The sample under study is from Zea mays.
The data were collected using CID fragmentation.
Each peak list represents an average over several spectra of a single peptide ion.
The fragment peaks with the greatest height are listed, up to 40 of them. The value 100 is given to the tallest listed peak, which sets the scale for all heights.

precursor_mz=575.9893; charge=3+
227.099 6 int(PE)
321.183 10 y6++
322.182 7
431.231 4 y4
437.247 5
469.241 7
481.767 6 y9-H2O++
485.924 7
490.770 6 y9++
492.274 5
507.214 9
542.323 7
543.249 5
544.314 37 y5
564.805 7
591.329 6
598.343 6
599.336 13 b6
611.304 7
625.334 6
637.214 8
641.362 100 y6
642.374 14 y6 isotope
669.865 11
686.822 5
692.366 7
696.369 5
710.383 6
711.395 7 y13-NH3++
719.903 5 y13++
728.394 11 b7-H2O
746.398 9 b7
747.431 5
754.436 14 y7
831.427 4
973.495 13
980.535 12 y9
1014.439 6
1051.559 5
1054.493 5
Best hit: VSTTPIFPEIPLGQAR 0.90
Modifications: none | Molecular formula: C79H128N20O23 | Calculated mass: 1724.9461 Da | Matched intensity: 61% | Stretches of unproven order: V1-T3, T4-I6, P8-E9, G13-R16